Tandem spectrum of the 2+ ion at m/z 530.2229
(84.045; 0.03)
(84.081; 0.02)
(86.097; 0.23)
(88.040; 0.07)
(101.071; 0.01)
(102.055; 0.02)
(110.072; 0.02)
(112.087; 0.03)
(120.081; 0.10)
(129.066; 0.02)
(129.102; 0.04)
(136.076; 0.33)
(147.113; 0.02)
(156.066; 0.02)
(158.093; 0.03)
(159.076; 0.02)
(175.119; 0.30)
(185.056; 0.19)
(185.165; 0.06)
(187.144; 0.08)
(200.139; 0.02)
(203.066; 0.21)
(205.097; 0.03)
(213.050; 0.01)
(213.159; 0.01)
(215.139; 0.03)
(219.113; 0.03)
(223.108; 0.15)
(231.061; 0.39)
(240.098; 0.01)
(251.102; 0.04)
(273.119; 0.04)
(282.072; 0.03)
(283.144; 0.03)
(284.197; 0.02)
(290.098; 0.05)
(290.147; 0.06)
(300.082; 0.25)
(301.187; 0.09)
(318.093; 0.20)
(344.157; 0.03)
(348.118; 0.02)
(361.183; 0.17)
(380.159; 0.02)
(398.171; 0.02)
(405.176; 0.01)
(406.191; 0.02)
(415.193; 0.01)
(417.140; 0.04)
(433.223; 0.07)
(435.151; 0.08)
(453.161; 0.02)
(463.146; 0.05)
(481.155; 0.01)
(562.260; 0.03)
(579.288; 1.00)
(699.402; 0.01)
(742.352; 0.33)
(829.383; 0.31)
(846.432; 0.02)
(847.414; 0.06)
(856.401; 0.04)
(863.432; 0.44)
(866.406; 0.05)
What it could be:
1. DDSYFAADR	confident
Modifications: none; Monoisotopic mass: 1058.4305 Da; Bond coverage: 6 of 8; Source protein: Uncharacterized protein (NVIE_013950, A0A060HK17); Location: 9-17; Observed mass: 1058.431 Da
Annotation:
  175.119 y1
  290.147 y2
  361.183 y3
  579.288 y5
  742.352 y6
  829.383 y7
  415.193 y7++
  231.061 b2
  318.093 b3
  481.155 b4
  158.093 y1-NH3
  273.119 y2-NH3
  344.157 y3-NH3
  562.260 y5-NH3
  406.191 y7-H2O++
  213.050 b2-H2O
  300.082 b3-H2O
  463.146 b4-H2O
  88.040 a1
  203.066 a2
  290.098 a3
  453.161 a4
  219.113 internal FA
  223.108 internal SY-CO
  251.102 internal SY
  380.159 internal SYF-H2O
  398.171 internal SYF
  405.176 internal FAAD
  112.087 immonium R-NH3
  120.081 immonium F
  136.076 immonium Y

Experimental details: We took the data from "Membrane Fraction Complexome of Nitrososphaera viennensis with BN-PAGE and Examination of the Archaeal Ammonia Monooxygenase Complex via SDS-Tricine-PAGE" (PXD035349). The specimen is from Nitrososphaera viennensis EN76. Experimental condition: strain: EN76; material: membrane fraction; medium: freshwater medium with ammonium chloride and pyruvate; setting: continuous bioreactor culture; extract: n-dodecyl-beta-D-maltoside solubilised membrane proteins, gel bands. Digestion protease: trypsin. MS/MS acquired on Q Exactive HF. Fragment m/z values are singly charged equivalents where a charge could be assigned, and as recorded otherwise.